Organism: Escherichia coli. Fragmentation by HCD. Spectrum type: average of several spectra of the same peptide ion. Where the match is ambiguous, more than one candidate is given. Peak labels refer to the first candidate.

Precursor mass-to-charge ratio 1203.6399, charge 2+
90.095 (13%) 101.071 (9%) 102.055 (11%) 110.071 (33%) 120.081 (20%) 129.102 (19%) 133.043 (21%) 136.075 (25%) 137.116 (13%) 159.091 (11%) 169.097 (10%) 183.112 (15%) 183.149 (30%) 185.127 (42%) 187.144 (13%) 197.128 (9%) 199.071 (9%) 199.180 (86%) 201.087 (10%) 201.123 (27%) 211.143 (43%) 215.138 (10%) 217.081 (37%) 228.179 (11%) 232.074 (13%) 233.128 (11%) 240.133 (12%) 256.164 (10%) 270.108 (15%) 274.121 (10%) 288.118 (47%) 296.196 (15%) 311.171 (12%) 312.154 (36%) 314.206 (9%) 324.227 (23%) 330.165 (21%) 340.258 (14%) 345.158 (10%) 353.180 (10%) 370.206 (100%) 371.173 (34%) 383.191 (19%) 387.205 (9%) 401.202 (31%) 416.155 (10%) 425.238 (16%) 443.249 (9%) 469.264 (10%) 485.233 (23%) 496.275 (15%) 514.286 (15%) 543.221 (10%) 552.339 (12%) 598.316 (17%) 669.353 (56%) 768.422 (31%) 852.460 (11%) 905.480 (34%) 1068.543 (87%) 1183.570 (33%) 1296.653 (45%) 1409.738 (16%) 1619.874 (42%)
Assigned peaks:
| m/z | ion |
|---|---|
| 185.13 | y(1) +R[Label:13C(6)15N(4)] |
| 256.16 | y(2) +A |
| 370.21 | y(3) +N |
| 485.23 | y(4) +D |
| 598.32 | y(5) +L |
| 669.35 | y(6) +A |
| 768.42 | y(7) +V |
| 905.48 | y(8) +H |
| 1068.54 | y(9) +Y |
| 1183.57 | y(10) +D |
| 1296.65 | y(11) +L |
| 1409.74 | y(12) +I |
| 1619.87 | y(14) +PL |
| 340.26 | b(3) +LLL |
| 353.18 | y(3)-17 |
| 199.18 | a(2) |
| 183.11 | int LS-18 |
| 183.15 | int PL-28 |
| 199.07 | int SE-18 |
| 201.09 | int EA |
| 201.12 | int LS |
| 211.14 | int PL |
| 217.08 | int SE |
| 232.07 | int AC[Carbamidomethyl] |
| 270.11 | int SEA-18 |
| 288.12 | int SEA |
| 296.20 | int LLS-18 |
| 312.15 | int LSE-18 |
| 314.21 | int LLS |
| 324.23 | int PLI |
| 330.17 | int LSE |
| 371.17 | int C[Carbamidomethyl]PL |
| 401.20 | int LSEA |
| 416.16 | int DYH |
| 443.25 | int LLSE |
| 552.34 | int PLILD |
| 102.06 | E immonium |
| 110.07 | H immonium |
| 133.04 | C(cam) immonium |
| 136.08 | Y immonium |
Plausible peptides:
  LLLSEAC[Carbamidomethyl]PLILDYHVALDNAR[Label:13C(6)15N(4)]: 99%
Molecular formula: C101[13C]6H174N24[15N]4O32S; Intensity explained: 80%; Organism: Escherichia coli